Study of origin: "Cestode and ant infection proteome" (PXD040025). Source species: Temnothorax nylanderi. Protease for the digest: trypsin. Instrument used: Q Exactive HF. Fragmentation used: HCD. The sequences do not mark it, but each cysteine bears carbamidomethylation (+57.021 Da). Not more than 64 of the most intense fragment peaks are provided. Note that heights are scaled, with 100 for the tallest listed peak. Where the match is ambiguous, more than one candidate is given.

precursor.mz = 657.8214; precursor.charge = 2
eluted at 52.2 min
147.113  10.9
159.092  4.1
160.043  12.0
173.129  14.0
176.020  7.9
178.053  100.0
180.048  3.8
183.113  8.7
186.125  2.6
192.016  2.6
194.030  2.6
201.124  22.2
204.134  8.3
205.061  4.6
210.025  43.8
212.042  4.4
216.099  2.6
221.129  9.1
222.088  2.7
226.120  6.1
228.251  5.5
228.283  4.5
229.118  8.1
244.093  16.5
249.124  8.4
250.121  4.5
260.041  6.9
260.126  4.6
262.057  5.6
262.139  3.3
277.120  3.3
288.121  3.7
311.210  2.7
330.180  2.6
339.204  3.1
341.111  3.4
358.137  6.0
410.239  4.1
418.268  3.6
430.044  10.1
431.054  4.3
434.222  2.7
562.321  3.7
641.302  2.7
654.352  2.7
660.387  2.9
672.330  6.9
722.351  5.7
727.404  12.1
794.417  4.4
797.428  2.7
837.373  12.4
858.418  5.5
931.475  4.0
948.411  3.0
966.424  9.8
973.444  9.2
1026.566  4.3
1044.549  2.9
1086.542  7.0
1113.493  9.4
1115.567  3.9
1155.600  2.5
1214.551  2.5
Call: EVIDWTHASEK (confidence 0.90)
Modified residues: none; Elemental formula: C58H87N15O20; Calculated monoisotopic mass: 1313.6252 Da; Mass error: +2.3 ppm; Observed mass: 1313.628 Da; Order not fixed by the main ion series: E1-V2, T6-H7, A8-E10
Peaks accounted for:
147.113: y(1)
159.092: immonium W
201.124: a(2)
229.118: b(2)
434.222: y(4)
672.330: y(6)
858.418: y(7)
973.444: y(8)
1086.542: y(9)